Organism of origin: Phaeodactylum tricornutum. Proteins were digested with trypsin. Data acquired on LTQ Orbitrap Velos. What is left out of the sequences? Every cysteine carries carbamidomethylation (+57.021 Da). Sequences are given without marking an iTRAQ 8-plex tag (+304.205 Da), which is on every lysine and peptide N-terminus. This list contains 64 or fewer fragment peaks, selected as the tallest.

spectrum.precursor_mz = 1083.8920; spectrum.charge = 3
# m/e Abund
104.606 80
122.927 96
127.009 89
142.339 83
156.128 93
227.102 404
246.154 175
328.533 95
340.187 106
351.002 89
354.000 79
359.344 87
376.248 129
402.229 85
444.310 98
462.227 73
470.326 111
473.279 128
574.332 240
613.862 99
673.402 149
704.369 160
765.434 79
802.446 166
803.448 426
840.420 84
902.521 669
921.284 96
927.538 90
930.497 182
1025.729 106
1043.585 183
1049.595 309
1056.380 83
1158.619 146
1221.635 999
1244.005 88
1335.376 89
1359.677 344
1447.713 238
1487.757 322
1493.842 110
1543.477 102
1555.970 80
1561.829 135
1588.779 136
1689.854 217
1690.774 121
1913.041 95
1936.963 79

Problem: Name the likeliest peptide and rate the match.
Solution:
1. AAEQVVFGDPEITTGASNDLQQ(+0.98)VTNIAR, very likely, 95%
2. AAEQVVFGDPEITTGASNDLQ(+0.98)QVTNIAR, long shot, 5%
Same sequence; the site is what is uncertain.

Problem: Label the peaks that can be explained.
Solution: 227.10 = PE internal | 246.15 = y2 | 340.19 = PEI internal | 376.25 = b1 | 473.28 = y4 | 574.33 = y5 | 673.40 = y6 | 802.45 = y7 | 803.45 = b5 | 902.52 = b6 | 930.50 = y8 | 1043.59 = y9 | 1049.60 = b7 | 1158.62 = y10 | 1221.64 = b9 | 1359.68 = y12 | 1447.71 = b11 | 1487.76 = y14 | 1588.78 = y15 | 1689.85 = y16

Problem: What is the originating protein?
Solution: ATP-dependent zinc metalloprotease FtsH (ftsH, A0A6B9XNC3), residues 501 to 528.